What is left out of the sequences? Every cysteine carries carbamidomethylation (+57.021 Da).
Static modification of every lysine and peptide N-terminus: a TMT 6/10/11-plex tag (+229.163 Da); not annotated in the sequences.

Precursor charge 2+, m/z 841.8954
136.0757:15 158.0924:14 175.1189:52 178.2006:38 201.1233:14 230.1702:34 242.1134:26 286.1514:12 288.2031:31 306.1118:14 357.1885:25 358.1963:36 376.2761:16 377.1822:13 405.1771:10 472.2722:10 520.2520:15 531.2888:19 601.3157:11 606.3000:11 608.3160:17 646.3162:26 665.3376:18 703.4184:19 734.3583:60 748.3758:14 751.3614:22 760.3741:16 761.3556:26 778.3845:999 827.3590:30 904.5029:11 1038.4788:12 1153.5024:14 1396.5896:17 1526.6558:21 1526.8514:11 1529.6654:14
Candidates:
- GNAESSFN[Deamidated]DENLR, 90%
Molecular formula: C66[13C]4H108N19[15N]O28 | Theoretical neutral mass: 1681.7746 Da | Matched intensity: 12% | Bonds covered: 7 of 12 | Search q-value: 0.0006 | Source protein: Cytochrome P450 2D10 (Cyp2d10, P24456) | Protein's organism: Mus musculus
Peak annotations:
158.0924: y1-NH3
175.1189: y1
230.1702: cleaved tag
288.2031: y2
472.2722: b3
531.2888: y4
601.3157: b4
646.3162: y5
1396.5896: y12

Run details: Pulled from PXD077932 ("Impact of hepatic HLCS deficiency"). Sample species: Mus musculus. Sample conditions: run type: fraction series; material: liver; genotype: Hlcs floxed; time: 24 h fasted; tmt mix: eGFP-injected control and iCre-injected Hlcs liver knockout; fraction: 16. The enzyme used for digestion was trypsin. The peptide ions were fragmented by HCD; the mass spectrometer was Orbitrap Fusion Lumos.